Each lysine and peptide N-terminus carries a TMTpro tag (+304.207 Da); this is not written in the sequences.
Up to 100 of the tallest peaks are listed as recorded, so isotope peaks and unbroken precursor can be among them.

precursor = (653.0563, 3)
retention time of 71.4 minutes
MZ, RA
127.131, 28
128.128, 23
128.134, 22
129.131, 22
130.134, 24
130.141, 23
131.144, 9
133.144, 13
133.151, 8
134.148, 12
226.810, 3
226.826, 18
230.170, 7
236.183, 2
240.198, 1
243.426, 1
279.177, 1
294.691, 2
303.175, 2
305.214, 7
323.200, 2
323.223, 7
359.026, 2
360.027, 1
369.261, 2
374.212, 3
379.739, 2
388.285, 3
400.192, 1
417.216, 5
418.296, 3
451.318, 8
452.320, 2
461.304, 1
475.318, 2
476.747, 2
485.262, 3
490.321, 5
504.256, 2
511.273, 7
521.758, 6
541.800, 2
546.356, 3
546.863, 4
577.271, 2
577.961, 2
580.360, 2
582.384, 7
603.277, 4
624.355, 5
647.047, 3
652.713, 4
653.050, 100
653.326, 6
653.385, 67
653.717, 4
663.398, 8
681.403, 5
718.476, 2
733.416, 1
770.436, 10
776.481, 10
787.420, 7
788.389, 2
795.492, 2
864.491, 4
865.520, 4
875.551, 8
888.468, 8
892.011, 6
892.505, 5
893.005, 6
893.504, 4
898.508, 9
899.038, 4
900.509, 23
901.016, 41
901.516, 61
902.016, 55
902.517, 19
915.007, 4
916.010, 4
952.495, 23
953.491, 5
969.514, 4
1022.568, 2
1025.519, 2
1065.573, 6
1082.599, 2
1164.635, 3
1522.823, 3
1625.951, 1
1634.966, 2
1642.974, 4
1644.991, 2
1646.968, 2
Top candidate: LGSTLVIPLRGENQR
Match probability: 99%
Mods: only the fixed ones
Monoisotopic mass: 1956.1441 Da
Share of listed intensity explained: 54%
Order not shown by the fragments: S3-T4, P8-R10, G11-E12
Annotation:
127.13,tag reporter
128.13,tag reporter
128.13,tag reporter
129.13,tag reporter
130.13,tag reporter
130.14,tag reporter
131.14,tag reporter
133.14,tag reporter
133.15,tag reporter
134.15,tag reporter
303.18,y2
305.21,whole tag
400.19,y3-NH3
417.22,y3
418.30,b1
475.32,b2
476.75,y8-NH3^2+
485.26,y8^2+
541.80,y9^2+
603.28,y5
647.05,p-H2O^3+
653.05,p^3+
653.39,p^3+ 13C
653.72,p^3+ 13C2
663.40,b4
733.42,y13-NH3^2+
770.44,y14^2+
776.48,b5
875.55,b6
892.01,b14^2+
952.50,y8-NH3
953.49,y8-NH3 13C
969.51,y8
1065.57,y9-NH3
1082.60,y9
1164.64,y10-NH3
1522.82,y14-NH3

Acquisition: Protease used: trypsin. Measurements were performed with Orbitrap Fusion Lumos as the instrument.